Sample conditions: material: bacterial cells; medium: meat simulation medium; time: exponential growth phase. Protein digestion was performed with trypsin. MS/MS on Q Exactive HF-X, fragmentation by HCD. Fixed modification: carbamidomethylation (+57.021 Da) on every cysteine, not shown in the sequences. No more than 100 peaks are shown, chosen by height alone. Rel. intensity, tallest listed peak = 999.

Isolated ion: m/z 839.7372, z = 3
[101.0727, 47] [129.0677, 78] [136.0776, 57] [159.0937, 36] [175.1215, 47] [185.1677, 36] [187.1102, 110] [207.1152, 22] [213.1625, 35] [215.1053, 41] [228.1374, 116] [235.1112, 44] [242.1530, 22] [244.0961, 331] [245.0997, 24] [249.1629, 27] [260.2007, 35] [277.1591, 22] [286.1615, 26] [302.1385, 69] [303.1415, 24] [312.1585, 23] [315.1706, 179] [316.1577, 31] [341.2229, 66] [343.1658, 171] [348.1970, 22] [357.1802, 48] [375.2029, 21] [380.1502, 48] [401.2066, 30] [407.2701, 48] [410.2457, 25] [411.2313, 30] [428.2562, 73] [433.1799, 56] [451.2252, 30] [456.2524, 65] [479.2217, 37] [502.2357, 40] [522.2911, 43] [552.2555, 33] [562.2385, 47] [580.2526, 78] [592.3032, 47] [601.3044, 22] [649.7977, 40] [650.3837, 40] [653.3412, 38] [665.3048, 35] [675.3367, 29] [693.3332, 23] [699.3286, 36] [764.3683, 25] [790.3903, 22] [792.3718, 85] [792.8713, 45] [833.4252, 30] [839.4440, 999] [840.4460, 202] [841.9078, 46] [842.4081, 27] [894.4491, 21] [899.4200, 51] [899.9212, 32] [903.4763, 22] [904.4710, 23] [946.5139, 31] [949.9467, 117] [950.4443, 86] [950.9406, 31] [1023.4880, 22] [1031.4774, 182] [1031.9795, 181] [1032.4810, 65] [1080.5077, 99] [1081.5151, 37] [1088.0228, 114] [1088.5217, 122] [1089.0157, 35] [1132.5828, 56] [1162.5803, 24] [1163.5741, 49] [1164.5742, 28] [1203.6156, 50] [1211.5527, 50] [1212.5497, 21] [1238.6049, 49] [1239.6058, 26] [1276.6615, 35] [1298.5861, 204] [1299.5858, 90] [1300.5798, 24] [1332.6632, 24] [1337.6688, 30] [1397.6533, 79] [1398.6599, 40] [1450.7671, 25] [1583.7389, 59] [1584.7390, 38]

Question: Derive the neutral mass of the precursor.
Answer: The value is 2516.190 Da, the product of (m/z − 1.00728) and 3.

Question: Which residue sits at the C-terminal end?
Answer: Arginine, i.e. R.

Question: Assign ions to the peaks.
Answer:
y1+: 175.1215
y3+: 375.2029
y7+: 894.4491
y8+: 1023.4880
y9+: 1080.5077
y10+: 1211.5527
y11+: 1298.5861
y11++: 649.7977
y12+: 1397.6533
y12++: 699.3286
y13+: 1583.7389
y13++: 792.3718
y14++: 841.9078
y15++: 899.4200
y16++: 949.9467
y17++: 1031.4774
y18++: 1088.0228
b2+: 129.0677
b3+: 244.0961
b4+: 343.1658
b5+: 456.2524
b6-H2O+: 601.3044
a2+: 101.0727
a4+: 315.1706
a5+: 428.2562
VL-CO internal: 185.1677
VS internal: 187.1102
VL internal: 213.1625
DV internal: 215.1053
LY-CO internal: 249.1629
LY internal: 277.1591
VW internal: 286.1615
YTD internal: 380.1502
YTDV internal: 479.2217
TDVW internal: 502.2357
imm(Y): 136.0776
imm(W): 159.0937
b3+ 13C: 245.0997
y13++ 13C: 792.8713
y14++ 13C: 842.4081
y15++ 13C: 899.9212
y16++ 13C: 950.4443
y16++ 13C2: 950.9406
y17++ 13C: 1031.9795
y17++ 13C2: 1032.4810
y9+ 13C: 1081.5151
y18++ 13C: 1088.5217
y18++ 13C2: 1089.0157
y10+ 13C: 1212.5497
y11+ 13C: 1299.5858
y11+ 13C2: 1300.5798
y12+ 13C: 1398.6599
y13+ 13C: 1584.7390

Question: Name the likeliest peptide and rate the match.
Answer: GADVLYTDVWVSMGEEDKFAER
Chance of being right: 0.99

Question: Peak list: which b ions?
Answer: b2, b3, b4 and b5.

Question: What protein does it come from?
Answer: Ornithine carbamoyltransferase (argF, A0AAW8R9Z6, Carnobacterium divergens), residues 225 to 246 (other genes whose proteins hold it: 1).

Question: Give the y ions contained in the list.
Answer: y1, y3, y7, y8, y9, y10, y11, y12, y13, y14, y15, y16, y17 and y18.